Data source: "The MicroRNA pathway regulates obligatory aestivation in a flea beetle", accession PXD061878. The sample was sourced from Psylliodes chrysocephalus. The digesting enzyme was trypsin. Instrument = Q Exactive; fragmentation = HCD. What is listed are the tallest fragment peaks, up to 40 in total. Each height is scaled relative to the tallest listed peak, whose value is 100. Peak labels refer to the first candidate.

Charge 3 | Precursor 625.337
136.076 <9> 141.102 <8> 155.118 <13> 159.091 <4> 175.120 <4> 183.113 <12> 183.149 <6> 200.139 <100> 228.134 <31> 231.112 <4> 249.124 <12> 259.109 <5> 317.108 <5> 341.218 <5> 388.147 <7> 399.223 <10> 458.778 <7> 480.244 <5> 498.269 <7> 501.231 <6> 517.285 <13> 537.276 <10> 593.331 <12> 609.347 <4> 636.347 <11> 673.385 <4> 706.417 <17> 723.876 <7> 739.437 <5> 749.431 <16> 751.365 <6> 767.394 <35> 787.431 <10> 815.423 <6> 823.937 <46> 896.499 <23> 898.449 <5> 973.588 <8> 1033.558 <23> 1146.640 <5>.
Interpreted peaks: y1 175.12; a2 200.14; b2 228.13; int(SND) 317.11; b3 341.22; int(SNDA) 388.15; y8++ 517.29; y4 537.28; y10++ 609.35; y5 636.35; y12++ 723.88; y6 749.43; y13++ 767.39; y14-NH3++ 815.42; y14++ 823.94; y7 896.50; y8 1033.56; y9 1146.64
Call: NIISNDALHFLVTNFR
Match probability: 0.99
PTMs: none
Calculated mass: 1872.9846 Da
Matched intensity: 67%
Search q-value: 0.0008
Neutral mass: 1872.989 Da